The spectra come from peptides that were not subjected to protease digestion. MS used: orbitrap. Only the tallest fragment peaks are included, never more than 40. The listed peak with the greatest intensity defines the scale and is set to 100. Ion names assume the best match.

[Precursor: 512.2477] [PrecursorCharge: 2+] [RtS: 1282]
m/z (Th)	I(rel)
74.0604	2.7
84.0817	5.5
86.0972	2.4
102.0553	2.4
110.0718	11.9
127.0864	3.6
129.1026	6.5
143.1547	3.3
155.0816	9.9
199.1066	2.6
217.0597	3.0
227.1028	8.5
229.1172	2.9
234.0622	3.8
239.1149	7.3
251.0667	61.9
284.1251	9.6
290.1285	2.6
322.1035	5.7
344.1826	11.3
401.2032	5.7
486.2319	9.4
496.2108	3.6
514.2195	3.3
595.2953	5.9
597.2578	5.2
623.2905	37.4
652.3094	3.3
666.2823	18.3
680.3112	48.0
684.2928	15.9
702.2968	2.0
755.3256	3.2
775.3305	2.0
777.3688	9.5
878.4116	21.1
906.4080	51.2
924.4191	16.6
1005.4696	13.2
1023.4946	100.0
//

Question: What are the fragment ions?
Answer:
ion	m/z
y3 +PEV	344.18
y4 +G	401.20
b4	486.23
b5 +H	623.29
b6 +G	680.31
b7 +P	777.37
b8 +E	906.41
y2-H2O	229.12
a5	595.30
a8	878.41
internal GPE	284.13
imm. E	102.06
imm. H	110.07

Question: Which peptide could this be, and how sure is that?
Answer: REAEHGPEV (confident)

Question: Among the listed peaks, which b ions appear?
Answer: b4, b5, b6, b7 and b8.

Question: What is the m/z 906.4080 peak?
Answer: Ion: b8. m/z: 906.4080. Corresponds to the first 8 residues (REAEHGPE), charge 1+.

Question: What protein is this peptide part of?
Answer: Mdm2-binding protein (MTBP, Q96DY7), residues 21 to 29.